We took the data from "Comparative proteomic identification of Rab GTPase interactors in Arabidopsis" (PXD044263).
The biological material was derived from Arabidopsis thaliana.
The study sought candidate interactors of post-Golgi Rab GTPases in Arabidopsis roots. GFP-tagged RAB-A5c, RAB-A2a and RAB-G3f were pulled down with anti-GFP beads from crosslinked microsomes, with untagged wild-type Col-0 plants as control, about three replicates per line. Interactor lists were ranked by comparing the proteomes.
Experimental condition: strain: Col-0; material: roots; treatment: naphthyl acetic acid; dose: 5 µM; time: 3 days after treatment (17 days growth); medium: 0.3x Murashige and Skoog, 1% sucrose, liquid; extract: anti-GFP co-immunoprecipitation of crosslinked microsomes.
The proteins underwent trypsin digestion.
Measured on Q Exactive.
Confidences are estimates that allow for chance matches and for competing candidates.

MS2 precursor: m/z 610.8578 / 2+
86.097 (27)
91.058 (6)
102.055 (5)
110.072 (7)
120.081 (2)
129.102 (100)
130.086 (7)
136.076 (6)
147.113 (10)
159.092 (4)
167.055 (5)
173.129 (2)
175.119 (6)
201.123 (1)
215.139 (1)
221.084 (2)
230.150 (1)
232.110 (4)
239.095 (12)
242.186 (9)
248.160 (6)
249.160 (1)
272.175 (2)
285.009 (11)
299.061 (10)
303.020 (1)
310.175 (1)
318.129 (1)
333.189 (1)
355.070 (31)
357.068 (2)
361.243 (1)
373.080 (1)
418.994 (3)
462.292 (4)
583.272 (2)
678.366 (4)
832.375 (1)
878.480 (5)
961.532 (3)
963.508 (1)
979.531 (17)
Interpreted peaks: 86.10 (L/I immonium) | 102.06 (E immonium) | 129.10 (y1-H2O) | 130.09 (y1-NH3) | 147.11 (y1) | 230.15 (y2-H2O) | 242.19 (b2) | 248.16 (y2) | 272.18 (b5++) | 318.13 (internal SET) | 361.24 (y3) | 462.29 (y4) | 678.37 (y6) | 878.48 (y8) | 979.53 (y9)
Possible sequences:
1. LKTSLSETLTK (0.99)
Monoisotopic mass: 1219.7024 Da
Backbone bonds with an ion: 7 of 10
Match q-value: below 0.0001
Observed mass: 1219.701 Da
Order not fixed by the main ion series: L1-K2, S4-L5, S6-E7